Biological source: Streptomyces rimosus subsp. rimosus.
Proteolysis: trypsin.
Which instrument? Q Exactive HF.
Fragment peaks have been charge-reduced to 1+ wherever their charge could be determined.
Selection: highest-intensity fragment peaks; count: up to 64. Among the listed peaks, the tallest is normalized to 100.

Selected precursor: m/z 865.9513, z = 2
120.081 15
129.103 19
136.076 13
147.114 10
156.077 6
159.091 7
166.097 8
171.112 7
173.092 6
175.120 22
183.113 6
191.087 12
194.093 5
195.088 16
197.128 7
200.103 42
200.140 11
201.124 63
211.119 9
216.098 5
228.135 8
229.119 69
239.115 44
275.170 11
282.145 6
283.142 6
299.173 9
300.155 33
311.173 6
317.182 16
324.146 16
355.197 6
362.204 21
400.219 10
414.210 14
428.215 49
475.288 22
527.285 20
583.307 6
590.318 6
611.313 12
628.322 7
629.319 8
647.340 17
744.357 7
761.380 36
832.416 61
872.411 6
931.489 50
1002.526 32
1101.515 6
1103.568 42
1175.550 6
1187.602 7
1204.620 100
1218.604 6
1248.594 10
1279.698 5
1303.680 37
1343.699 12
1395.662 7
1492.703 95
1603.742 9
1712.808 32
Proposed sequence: DIAQVTTAVANGDLSQK (secure)
Formula: C72H123N21O28
Error: +2.0 ppm
Share of listed intensity explained: 66%
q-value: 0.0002
Source protein: histidine kinase (rcsC, A0ABY3YXY5)
Residues the ladder does not order: D1-I2
Ions assigned:
mz,ion
147.114,y1
275.170,y2
362.204,y3
475.288,y4
590.318,y5
647.340,y6
761.380,y7
832.416,y8
931.489,y9
1002.526,y10
1103.568,y11
1204.620,y12
1303.680,y13
229.119,b2
300.155,b3
428.215,b4
527.285,b5
628.322,b6
129.103,y1-H2O
629.319,y6-H2O
744.357,y7-NH3
1187.602,y12-NH3
282.145,b3-H2O
611.313,b6-NH3
201.124,a2
400.219,a4
171.112,internal-AV
173.092,internal-TA
200.103,internal-AQ
200.140,internal-QV-CO
216.098,internal-SQ
228.135,internal-QV
299.173,internal-AQV